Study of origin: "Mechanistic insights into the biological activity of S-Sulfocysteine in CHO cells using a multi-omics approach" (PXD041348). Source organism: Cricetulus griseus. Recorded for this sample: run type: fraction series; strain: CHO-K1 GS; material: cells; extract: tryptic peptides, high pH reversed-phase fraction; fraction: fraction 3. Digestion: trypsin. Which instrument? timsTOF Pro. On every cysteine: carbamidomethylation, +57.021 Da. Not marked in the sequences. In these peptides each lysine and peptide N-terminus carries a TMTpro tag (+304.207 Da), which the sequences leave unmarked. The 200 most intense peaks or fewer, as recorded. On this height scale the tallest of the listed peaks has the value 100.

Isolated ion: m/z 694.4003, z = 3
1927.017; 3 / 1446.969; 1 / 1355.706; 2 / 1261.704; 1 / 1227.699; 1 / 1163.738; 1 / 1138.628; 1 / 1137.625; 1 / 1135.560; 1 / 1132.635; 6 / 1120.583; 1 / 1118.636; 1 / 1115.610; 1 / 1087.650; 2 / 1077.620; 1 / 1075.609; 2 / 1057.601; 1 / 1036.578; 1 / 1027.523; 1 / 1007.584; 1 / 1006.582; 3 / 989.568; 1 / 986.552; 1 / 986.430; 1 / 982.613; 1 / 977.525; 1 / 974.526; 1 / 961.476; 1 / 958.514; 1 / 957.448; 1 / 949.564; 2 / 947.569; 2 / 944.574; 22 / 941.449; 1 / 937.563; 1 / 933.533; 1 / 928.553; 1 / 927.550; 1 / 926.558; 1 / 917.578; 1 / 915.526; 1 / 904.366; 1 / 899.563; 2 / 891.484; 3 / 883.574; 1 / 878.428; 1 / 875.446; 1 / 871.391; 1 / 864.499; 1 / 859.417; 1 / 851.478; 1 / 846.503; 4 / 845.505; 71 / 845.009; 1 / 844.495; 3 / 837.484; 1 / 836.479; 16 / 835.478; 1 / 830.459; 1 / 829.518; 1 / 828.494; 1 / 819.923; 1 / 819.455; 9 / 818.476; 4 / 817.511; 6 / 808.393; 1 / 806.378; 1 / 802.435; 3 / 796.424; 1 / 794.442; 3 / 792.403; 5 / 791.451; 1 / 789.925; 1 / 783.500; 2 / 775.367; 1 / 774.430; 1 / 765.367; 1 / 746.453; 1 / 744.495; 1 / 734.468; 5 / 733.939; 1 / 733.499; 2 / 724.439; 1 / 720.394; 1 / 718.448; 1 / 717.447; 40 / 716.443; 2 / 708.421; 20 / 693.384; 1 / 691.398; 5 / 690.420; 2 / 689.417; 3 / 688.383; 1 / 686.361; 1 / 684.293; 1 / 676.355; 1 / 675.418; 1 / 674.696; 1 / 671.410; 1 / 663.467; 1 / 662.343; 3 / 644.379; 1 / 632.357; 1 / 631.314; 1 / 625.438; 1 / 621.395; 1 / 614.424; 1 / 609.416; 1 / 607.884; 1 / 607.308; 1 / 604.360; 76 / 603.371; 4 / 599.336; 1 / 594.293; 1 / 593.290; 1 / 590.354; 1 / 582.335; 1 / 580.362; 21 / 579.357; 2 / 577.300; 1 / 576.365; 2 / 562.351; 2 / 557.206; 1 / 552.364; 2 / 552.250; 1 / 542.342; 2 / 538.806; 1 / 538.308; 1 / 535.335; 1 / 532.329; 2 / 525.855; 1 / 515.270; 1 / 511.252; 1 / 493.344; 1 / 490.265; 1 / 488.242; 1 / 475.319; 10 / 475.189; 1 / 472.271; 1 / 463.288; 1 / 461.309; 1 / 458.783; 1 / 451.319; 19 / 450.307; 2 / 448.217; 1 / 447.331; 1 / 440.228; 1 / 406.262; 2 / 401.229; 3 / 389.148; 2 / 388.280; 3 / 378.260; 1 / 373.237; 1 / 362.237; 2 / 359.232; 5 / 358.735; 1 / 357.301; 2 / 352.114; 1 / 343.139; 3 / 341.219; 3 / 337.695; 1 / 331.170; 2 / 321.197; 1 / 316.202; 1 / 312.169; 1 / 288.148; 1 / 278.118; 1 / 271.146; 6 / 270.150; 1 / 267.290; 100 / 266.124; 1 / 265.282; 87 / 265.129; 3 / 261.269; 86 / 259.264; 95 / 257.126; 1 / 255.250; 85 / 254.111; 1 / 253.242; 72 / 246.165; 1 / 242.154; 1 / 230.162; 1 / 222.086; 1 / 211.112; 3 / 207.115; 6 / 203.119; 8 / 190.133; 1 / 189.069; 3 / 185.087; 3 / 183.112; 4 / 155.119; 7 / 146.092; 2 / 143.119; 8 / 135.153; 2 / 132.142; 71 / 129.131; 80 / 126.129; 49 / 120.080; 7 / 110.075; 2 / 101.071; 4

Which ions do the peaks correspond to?
451.319 → y1+ +K
580.362 → y2+ +E
708.421 → y3+ +Q
836.479 → y4+ +Q
949.564 → y5+ +L
1006.582 → y6+ +G
1137.625 → y7+ +M
362.237 → b1+ +G
475.319 → b2+ +L
604.360 → b3+ +E
717.447 → b4+ +L
845.505 → b5+ +Q
944.574 → b6+ +V
1075.609 → b7+ +M
1132.635 → b8+ +G
562.351 → y2-H2O+
691.398 → y3-NH3+
818.476 → y4-H2O+
819.455 → y4-NH3+
851.478 → y12-H2O++
926.558 → b6-H2O+
927.550 → b6-NH3+
1057.601 → b7-H2O+
1115.610 → b8-NH3+
1227.699 → b9-H2O+
576.365 → a3+
817.511 → a5+
341.219 → int. LQV
101.071 → imm(Q)
126.129 → reporter ion
129.131 → reporter ion
132.142 → reporter ion
135.153 → reporter ion
718.448 → b4+ 13C
837.484 → y4+ 13C
846.503 → b5+ 13C
928.553 → b6-NH3+ 13C
1007.584 → y6+ 13C
1138.628 → y7+ 13C

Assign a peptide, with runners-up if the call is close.
GLELQVMGLQQEK (high, 99%)